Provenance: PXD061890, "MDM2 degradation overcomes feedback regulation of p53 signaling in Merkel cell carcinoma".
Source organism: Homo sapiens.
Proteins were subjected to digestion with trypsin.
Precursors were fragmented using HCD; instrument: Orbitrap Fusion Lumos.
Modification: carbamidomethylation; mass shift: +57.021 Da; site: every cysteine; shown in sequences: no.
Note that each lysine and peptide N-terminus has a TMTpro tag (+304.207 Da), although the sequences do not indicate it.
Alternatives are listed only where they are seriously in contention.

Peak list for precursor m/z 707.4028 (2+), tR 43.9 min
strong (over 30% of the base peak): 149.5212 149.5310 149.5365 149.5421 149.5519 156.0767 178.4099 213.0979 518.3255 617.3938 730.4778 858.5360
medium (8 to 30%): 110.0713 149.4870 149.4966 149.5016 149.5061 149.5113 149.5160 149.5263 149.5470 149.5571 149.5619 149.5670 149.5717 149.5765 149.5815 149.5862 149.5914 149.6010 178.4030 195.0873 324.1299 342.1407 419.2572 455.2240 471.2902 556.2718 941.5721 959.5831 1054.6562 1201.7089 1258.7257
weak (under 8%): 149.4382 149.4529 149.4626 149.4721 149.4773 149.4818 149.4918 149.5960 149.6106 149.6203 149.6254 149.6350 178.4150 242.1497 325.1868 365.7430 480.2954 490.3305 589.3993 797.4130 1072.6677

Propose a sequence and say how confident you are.
NVVLQTLEGH, high, 99%

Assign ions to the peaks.
- 156.0767: y1
- 213.0979: y2
- 342.1407: y3
- 455.2240: y4
- 556.2718: y5
- 797.4130: y7
- 419.2572: b1
- 518.3255: b2
- 617.3938: b3
- 730.4778: b4
- 858.5360: b5
- 959.5831: b6
- 1072.6677: b7
- 1201.7089: b8
- 1258.7257: b9
- 195.0873: y2-H2O
- 324.1299: y3-H2O
- 941.5721: b6-H2O
- 1054.6562: b7-H2O
- 490.3305: a2
- 589.3993: a3
- 242.1497: LQ internal
- 110.0713: imm. H

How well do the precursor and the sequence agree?
By calculation the m/z is 707.4047, which means an error of -2.7 ppm.